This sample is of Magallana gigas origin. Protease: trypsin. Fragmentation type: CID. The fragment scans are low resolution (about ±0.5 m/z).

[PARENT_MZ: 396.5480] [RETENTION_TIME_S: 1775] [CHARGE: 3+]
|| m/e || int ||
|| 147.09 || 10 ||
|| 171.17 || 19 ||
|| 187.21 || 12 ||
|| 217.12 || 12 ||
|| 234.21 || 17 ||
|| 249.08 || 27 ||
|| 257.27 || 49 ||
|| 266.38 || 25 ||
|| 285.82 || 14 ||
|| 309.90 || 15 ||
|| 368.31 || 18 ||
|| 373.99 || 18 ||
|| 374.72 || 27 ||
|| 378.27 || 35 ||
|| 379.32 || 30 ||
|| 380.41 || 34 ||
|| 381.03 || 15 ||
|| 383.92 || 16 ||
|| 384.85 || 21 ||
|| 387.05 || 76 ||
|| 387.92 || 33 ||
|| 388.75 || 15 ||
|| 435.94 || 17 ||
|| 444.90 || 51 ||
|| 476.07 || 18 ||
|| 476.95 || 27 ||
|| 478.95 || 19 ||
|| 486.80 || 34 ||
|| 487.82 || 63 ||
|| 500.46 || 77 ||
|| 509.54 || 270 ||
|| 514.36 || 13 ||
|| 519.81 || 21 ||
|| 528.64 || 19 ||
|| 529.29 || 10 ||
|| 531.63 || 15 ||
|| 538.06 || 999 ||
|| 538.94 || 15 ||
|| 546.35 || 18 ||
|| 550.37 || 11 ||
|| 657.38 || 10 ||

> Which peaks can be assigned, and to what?
266.38: y4^2, 380.41: y6^2 +VE, 444.90: y7^2 +E, 509.54: y8^2 +E, 538.06: y9^2 +G, 384.85: b7-H2O^2

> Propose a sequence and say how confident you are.
IGEEVEEKVR (prob. 99%)

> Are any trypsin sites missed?
Yes; the enzyme missed 1, after K8.

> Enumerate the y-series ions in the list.
y4, y6, y7, y8 and y9.

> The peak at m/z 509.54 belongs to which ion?
m/z 509.54 is assigned as y8^2, that is, the last 8 residues (EEVEEKVR), charge 2+.

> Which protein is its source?
Lon protease homolog, mitochondrial (CGI_10025364, K1REJ2), residues 501 to 510; it is shared, with other genes numbering 3.